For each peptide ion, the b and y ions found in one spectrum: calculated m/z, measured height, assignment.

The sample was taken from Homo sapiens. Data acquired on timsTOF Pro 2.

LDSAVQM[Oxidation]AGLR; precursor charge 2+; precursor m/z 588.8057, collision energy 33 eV
387.187 = 1.00 (b4)
416.262 = 0.09 (y4)
486.256 = 0.49 (b5)
691.356 = 0.98 (y6)
790.424 = 0.31 (y7)
861.461 = 0.18 (y8)
948.493 = 0.70 (y9)
1063.520 = 0.63 (y10)

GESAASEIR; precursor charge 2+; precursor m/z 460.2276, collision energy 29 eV
288.203 = 0.94 (y2)
417.246 = 0.68 (y3)
504.278 = 0.73 (y4)
575.315 = 1.00 (y5)
646.352 = 0.81 (y6)
733.384 = 0.90 (y7)

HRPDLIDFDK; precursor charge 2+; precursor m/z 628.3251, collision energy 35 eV
524.235 = 0.46 (y4)
619.331 = 0.45 (b5)
732.415 = 1.00 (b6)
750.403 = 0.35 (y6)
847.442 = 0.41 (b7)
865.430 = 0.07 (y7)
962.483 = 0.59 (y8)
994.510 = 0.15 (b8)

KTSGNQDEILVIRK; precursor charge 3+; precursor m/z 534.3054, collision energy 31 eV
303.214 = 0.20 (y2)
366.170 = 0.26 (b7^2)
371.271 = 0.27 (y6^2)
416.298 = 0.20 (y3)
487.233 = 0.25 (b9^2)
488.246 = 0.20 (b5)
493.306 = 0.37 (y8^2)
515.366 = 0.64 (y4)
593.309 = 0.43 (b11^2)
616.305 = 0.10 (b6)
628.450 = 1.00 (y5)
686.383 = 0.38 (y12^2)
727.902 = 0.26 (b13^2)
731.332 = 0.27 (b7)
736.907 = 0.09 (y13^2)
741.535 = 0.20 (y6)
860.374 = 0.52 (b8)
870.577 = 0.51 (y7)
973.458 = 0.18 (b9)
985.604 = 0.16 (y8)
1086.543 = 0.16 (b10)
1284.727 = 0.09 (y11)

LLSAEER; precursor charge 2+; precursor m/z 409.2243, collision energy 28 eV
304.162 = 0.19 (y2)
433.204 = 0.23 (y3)
504.241 = 0.19 (y4)
591.273 = 1.00 (y5)
704.357 = 0.56 (y6)

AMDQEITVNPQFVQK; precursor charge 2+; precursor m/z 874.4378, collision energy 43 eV
374.240 = 0.18 (y3)
446.170 = 0.60 (b4)
521.308 = 0.30 (y4)
575.213 = 0.47 (b5)
649.367 = 0.34 (y5)
688.297 = 0.84 (b6)
746.420 = 0.64 (y6)
789.345 = 0.13 (b7)
860.462 = 1.00 (y7)
888.413 = 0.20 (b8)
959.531 = 0.36 (y8)
1002.456 = 0.22 (b9)
1060.579 = 0.70 (y9)
1173.663 = 0.58 (y10)
1227.567 = 0.25 (b11)
1302.705 = 0.28 (y11)
1545.791 = 0.13 (y13)

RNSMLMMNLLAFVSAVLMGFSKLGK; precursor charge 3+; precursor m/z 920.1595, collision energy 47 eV
546.262 = 0.81 (b9^2)
602.308 = 0.47 (b5)
602.804 = 0.63 (b10^2)
619.352 = 0.78 (y12^2)
668.886 = 0.56 (y13^2)
711.856 = 0.72 (b12^2)
733.348 = 1.00 (b6)
804.907 = 0.51 (b14^2)
867.476 = 0.27 (y8)
978.432 = 0.30 (b8)
980.560 = 0.65 (y9)
1091.516 = 0.45 (b9)
1150.665 = 0.19 (y11)
1204.600 = 0.56 (b10)
1244.664 = 0.71 (y23^2)
1275.637 = 0.33 (b11)
1422.705 = 0.59 (b12)
1679.843 = 0.42 (b15)